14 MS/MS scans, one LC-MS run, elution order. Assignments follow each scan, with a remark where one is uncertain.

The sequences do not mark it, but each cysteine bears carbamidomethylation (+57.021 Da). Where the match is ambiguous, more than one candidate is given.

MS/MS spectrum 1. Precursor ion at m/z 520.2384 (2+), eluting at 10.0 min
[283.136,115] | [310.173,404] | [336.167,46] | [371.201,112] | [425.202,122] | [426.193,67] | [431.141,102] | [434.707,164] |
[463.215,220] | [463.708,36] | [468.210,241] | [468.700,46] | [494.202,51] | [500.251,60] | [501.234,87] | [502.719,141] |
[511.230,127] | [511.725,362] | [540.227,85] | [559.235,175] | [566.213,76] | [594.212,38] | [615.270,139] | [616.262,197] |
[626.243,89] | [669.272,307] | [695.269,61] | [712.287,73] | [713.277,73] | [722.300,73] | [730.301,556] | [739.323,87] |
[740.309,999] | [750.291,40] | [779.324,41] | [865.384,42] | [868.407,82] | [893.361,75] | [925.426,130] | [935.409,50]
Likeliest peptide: NGKAYSEDR (80%)
Labelled peaks: 283.136 (b(3)-NH3), 371.201 (b(4)), 426.193 (y(7)-NH3++), 434.707 (y(7)++), 463.215 (y(8)++), 511.230 (parent-H2O++), 511.725 (parent-NH3++), 669.272 (y(5)), 722.300 (y(6)-H2O), 740.309 (y(6)), 868.407 (y(7)), 925.426 (y(8))

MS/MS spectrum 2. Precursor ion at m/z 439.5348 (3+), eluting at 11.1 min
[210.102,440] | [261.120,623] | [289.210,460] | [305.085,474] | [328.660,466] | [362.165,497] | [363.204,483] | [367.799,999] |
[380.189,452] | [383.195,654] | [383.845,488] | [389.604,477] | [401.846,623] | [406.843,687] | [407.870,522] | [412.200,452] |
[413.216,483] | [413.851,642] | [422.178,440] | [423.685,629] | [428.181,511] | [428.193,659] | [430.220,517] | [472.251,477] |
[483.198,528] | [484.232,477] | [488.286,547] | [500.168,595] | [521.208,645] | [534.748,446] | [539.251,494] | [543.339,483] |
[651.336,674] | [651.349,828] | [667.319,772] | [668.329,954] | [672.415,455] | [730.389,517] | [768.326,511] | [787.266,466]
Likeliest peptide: NHEEEM[+15.9949]KDLR (40%)
Labelled peaks: -

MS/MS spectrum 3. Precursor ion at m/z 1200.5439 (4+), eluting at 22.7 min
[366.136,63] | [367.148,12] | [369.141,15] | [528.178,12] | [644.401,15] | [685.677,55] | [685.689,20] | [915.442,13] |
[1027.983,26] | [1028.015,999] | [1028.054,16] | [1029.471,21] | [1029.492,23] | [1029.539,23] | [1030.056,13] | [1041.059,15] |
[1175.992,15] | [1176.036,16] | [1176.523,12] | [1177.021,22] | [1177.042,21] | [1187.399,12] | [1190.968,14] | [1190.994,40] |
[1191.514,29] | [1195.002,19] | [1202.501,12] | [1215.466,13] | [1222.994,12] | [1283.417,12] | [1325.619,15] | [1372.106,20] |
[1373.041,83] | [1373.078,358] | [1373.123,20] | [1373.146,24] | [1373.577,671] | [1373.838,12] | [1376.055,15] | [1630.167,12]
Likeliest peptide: no peptide assigned

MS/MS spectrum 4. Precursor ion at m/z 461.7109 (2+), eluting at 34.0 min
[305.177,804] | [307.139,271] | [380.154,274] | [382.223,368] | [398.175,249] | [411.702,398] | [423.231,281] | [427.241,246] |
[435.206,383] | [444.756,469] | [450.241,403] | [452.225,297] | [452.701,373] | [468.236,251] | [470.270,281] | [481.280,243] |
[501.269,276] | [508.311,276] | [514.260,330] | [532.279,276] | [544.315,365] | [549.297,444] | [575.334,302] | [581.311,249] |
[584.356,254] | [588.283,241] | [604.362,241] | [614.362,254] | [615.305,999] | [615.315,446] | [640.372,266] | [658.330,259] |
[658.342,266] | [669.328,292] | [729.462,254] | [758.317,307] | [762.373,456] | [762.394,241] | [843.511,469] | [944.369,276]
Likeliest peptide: CFFYSAK (80%)
Labelled peaks: 305.177 (y(3)), 450.241 (y(4)-H2O), 452.701 (parent-H2O++), 468.236 (y(4)), 615.315 (y(5)), 762.373 (y(6))

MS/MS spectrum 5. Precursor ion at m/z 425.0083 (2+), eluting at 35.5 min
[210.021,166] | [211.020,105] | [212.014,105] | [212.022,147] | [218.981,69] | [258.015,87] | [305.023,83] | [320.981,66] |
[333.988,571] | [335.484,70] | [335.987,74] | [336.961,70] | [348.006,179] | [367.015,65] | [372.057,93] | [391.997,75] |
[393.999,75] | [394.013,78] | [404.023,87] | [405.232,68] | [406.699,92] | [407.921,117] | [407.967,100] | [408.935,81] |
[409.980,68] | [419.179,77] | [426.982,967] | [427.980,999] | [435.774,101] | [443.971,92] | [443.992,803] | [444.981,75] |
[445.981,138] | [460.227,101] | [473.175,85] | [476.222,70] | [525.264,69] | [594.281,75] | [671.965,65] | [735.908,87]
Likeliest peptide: unknown

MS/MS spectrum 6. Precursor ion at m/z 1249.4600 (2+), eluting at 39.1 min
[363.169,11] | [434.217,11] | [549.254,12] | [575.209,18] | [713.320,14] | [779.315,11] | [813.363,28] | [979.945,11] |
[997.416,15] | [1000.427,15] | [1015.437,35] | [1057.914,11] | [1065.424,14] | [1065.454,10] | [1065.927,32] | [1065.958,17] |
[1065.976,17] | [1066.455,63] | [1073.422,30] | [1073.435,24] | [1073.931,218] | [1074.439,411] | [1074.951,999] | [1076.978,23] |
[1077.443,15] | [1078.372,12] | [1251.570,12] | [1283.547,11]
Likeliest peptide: unidentified

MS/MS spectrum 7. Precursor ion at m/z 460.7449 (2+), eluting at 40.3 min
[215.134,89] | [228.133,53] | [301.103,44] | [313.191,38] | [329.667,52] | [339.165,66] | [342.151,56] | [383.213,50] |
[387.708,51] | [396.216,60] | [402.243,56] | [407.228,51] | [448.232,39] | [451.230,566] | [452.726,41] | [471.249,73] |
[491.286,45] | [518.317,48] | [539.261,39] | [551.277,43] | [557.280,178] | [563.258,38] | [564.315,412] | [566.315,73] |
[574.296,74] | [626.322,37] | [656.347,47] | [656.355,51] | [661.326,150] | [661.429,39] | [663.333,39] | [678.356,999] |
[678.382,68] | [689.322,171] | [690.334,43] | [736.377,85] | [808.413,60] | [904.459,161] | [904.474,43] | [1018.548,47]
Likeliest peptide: EINIFER (70%)
Labelled peaks: 228.133 (internal IN), 339.165 (b(3)-H2O), 387.708 (y(6)-NH3++), 451.230 (y(3)), 564.315 (y(4)), 661.326 (y(5)-NH3), 678.356 (y(5))

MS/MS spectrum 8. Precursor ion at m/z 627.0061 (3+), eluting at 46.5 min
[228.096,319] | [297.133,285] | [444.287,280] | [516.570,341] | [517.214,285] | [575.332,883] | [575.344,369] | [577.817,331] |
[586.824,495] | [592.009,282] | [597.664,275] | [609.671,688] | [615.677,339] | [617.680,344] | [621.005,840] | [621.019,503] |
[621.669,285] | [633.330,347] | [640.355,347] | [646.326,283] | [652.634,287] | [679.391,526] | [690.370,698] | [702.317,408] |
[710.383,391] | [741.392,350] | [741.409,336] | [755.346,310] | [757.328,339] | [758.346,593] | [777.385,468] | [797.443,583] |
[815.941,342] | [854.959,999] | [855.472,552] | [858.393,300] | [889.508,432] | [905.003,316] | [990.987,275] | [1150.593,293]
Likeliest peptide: AVDLTTKPFSSLTIEEK (75%)
Labelled peaks: 621.005 (parent-H2O+++), 690.370 (y(12)++), 797.443 (y(14)++), 854.959 (y(15)++), 1150.593 (y(10))

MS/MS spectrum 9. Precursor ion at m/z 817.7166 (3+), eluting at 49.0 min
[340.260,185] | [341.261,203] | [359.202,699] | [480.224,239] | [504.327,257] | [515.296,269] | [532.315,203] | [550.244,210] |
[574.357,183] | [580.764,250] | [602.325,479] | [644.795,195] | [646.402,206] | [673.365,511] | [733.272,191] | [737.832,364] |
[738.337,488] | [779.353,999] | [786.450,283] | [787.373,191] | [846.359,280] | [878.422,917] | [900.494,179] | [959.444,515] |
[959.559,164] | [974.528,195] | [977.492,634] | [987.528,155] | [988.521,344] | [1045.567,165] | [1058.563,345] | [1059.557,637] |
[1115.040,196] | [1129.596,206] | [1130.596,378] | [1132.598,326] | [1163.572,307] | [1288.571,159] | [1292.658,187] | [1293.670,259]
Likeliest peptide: none found
A peptide near this m/z would explain some peaks: LLIYAASDLASGVPSR (2+, m/z 816.96): 340.260 (b(3)), 359.202 (y(3)), 515.296 (y(5)), 574.357 (b(5)), 602.325 (y(6)), 673.365 (y(7)), 786.450 (y(8))

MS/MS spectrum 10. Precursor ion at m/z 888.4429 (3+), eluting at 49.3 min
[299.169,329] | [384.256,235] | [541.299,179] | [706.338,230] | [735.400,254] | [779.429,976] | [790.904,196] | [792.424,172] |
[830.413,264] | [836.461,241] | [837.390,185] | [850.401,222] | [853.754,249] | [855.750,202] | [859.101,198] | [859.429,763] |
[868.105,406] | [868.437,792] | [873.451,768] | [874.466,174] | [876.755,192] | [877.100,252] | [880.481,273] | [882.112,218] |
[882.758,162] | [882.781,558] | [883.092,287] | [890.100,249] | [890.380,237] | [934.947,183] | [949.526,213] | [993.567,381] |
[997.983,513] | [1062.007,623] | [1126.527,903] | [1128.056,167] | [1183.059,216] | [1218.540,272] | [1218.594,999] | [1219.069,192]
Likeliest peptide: VQALEEANNDLENKIQDWYDKK (60%)
Labelled peaks: 299.169 (b(3)), 541.299 (b(5)), 837.390 (y(6)-NH3), 882.758 (parent-NH3+++), 883.092 (parent-NH3+++ isotope), 1062.007 (y(17)++), 1126.527 (y(18)++), 1183.059 (y(19)++), 1218.594 (y(20)++)

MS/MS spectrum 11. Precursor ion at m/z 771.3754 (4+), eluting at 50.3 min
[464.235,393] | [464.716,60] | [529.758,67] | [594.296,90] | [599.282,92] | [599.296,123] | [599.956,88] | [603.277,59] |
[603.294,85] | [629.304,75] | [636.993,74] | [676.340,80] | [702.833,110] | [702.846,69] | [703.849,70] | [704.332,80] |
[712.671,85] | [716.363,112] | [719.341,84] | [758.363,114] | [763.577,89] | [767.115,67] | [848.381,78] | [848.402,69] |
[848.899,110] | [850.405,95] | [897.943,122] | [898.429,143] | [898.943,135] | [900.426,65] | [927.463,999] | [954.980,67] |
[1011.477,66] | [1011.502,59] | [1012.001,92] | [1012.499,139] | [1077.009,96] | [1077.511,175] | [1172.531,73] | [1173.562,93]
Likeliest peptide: unassigned

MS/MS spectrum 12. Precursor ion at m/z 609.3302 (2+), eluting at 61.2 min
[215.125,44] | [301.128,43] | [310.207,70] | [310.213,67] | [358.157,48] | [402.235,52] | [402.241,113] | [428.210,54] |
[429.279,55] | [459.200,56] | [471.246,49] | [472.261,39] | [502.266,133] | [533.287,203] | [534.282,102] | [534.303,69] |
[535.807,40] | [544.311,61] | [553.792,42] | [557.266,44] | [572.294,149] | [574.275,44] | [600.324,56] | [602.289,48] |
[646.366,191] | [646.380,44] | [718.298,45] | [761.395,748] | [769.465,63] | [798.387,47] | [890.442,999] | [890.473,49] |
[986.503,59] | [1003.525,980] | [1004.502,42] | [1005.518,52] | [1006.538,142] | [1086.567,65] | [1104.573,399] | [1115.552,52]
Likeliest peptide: ITLEDLMNLR (99%)
Chemical formula: C52H92N14O17S | Calculated mass: 1216.6486 Da | Precursor mass error: -2.2 ppm | Share of listed intensity explained: 73%
Labelled peaks: 310.213 (b(3)-H2O), 471.246 (internal LEDL), 472.261 (internal LMNL), 502.266 (y(8)++), 533.287 (y(4)), 572.294 (b(5)), 600.324 (parent-H2O++), 646.366 (y(5)), 761.395 (y(6)), 890.442 (y(7)), 986.503 (y(8)-NH3), 1003.525 (y(8)), 1086.567 (y(9)-H2O), 1104.573 (y(9))

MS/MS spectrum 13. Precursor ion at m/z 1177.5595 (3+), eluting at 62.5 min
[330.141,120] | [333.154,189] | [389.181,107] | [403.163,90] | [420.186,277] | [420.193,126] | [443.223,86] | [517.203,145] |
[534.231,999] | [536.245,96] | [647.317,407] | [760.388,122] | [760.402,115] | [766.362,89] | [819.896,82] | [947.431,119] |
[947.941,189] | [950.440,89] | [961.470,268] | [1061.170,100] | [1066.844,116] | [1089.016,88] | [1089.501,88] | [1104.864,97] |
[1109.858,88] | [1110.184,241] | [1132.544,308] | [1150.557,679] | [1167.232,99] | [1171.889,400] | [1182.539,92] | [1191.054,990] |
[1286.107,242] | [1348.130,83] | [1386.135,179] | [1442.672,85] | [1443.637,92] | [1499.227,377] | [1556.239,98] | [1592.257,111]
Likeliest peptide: no confident match

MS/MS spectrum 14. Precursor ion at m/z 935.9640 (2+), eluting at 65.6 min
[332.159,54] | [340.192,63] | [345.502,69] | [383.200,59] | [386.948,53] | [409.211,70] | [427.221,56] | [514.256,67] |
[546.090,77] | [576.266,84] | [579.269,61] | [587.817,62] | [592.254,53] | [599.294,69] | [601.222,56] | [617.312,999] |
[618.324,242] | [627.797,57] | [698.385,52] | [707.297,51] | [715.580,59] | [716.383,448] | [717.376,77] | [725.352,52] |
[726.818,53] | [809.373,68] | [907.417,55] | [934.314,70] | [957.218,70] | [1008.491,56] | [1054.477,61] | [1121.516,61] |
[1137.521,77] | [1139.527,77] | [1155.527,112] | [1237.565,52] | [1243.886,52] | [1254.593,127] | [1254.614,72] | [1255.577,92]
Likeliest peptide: unknown

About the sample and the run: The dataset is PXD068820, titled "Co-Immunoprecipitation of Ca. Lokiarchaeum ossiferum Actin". This one is from Candidatus Lokiarchaeum ossiferum. Recorded for this sample: material: formaldehyde-crosslinked cell lysate; treatment: anti-Lokiactin antibody pull-down; extract: immunoprecipitation, on-bead digest. The protease here was trypsin. Analysis was carried out on timsTOF HT.